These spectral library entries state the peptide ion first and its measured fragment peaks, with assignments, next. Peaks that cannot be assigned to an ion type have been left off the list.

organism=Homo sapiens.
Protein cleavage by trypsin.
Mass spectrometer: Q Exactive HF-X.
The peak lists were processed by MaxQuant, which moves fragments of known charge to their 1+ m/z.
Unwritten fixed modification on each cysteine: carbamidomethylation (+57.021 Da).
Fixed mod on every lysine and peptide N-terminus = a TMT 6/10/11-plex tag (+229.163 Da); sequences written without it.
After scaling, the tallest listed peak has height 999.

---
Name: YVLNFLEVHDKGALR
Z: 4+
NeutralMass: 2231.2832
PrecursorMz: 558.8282
mz_array: [120.081,719.431,230.171,492.303,1025.608,175.119,110.072,773.521,1253.719,136.076,605.388,393.235,1124.676,888.549,1366.804,1235.699,866.499,102.055,838.507,464.308,158.093,365.240,691.435,1513.873,1008.583,243.135]
intensity_array: [999,639,619,584,581,552,493,484,452,435,382,360,289,281,212,206,191,117,83,82,71,66,64,59,46,39]
assignment: ["F immonium","b4+","whole tag","b2+","y7+","y1+","H immonium","y5+","y9+","Y immonium","b3+","b1+","y8+","y6+","y10+","y9-H2O+","b5+","E immonium","a5+","a2+","y1-NH3+","a1+","a4+","y11+","y7-NH3+","LE internal"]
Probability correct: 99%

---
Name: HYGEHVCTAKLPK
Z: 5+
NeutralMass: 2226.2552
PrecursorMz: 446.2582
mz_array: [230.171,853.418,473.330,825.423,110.072,376.277,716.359,1641.861,367.230,136.076,952.486,690.383,1112.518,1195.555,1115.759,1275.790,1084.523,237.169,924.493,133.043,587.316,530.351,472.341,1014.711,688.364,429.304,339.235,184.119,358.683,324.131,530.295]
intensity_array: [999,704,626,501,448,393,270,151,145,141,140,117,115,109,100,94,83,75,75,71,69,59,59,58,49,43,40,36,36,33,33]
assignment: ["whole tag","b5+","y2+","a5+","H immonium","y1+","b4+","b10+","b1+","Y immonium","b6+","CTAK internal","b7+","b8-H2O+","y6+","y7+","a7+","y2++","a6+","C(cam) immonium","b3+","TAK internal","y4++","y5+","a4+","AK internal","a1+","b1++","b4++","GEH internal","b2+"]
Probability correct: 99%